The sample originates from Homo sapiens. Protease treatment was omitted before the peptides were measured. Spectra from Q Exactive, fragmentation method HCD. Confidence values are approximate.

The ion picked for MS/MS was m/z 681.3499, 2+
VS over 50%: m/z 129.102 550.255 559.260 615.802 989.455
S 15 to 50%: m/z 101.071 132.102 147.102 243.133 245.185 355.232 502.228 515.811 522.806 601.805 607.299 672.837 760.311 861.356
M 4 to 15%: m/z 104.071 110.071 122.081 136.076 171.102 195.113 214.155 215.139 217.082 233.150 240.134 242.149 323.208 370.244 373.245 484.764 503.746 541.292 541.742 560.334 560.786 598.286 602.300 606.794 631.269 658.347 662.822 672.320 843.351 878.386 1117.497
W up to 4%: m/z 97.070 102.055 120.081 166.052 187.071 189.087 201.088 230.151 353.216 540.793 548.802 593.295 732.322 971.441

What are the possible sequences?
RETDEETKQIL
Match probability: 0.99

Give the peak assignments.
{"y(1)": 132.102, "y(2)": 245.185, "y(3)": 373.245, "b(4)": 502.228, "b(5)": 631.269, "b(6)": 760.311, "b(7)": 861.356, "b(8)": 989.455, "b(9)(2+)": 559.260, "b(10)(2+)": 615.802, "y(3)-H2O": 355.232, "b(7)-H2O": 843.351, "b(8)-H2O": 971.441, "b(9)-H2O(2+)": 550.255, "b(10)-H2O(2+)": 606.794, "precursor-NH3(2+)": 672.837, "int. TD-CO": 189.087, "int. QI-CO": 214.155, "int. TD": 217.082, "int. TK": 230.151, "int. QI": 242.149, "int. KQI": 370.244, "imm(Q)": 101.071, "imm(E)": 102.055}

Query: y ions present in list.
y1, y2 and y3.

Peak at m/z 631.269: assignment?
m/z 631.269 is b(5): the first 5 residues (RETDE), charge 1+.

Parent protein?
DNA-directed RNA polymerase III subunit RPC4 (POLR3D, P05423), residues 145 to 155.